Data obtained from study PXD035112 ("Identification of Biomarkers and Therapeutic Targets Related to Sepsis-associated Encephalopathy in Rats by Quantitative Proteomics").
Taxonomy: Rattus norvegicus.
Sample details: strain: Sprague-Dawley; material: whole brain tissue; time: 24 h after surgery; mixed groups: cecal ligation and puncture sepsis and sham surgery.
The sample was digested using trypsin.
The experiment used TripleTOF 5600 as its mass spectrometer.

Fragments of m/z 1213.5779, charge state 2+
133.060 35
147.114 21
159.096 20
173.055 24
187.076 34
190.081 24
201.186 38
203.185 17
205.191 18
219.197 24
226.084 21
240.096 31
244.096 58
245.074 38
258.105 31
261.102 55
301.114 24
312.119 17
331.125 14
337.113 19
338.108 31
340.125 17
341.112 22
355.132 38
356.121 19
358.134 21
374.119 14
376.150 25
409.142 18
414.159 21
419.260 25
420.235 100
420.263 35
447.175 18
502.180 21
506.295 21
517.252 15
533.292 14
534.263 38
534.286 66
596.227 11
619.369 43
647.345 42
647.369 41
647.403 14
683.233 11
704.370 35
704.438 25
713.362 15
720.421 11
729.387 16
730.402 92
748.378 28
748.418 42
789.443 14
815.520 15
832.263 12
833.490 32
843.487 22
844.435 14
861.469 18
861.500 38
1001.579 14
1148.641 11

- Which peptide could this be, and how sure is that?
  [iTRAQ8plex]-DNLTLWTSDQQDEEAGEGN
Confidence: high, 99%

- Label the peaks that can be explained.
  - 133.060: y(1)+
- 190.081: y(2)+
- 376.150: y(4)+
- 447.175: y(5)+
- 420.235: b(1)+
- 534.286: b(2)+
- 647.369: b(3)+
- 748.418: b(4)+
- 861.500: b(5)+
- 1148.641: b(7)+
- 173.055: y(2)-NH3+
- 301.114: y(3)-H2O+
- 358.134: y(4)-H2O+
- 517.252: b(2)-NH3+
- 730.402: b(4)-H2O+
- 843.487: b(5)-H2O+
- 506.295: a(2)+
- 619.369: a(3)+
- 720.421: a(4)+
- 331.125: int(SDQ)
- 374.119: int(DEE)
- 502.180: int(QDEE)

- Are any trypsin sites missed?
  None.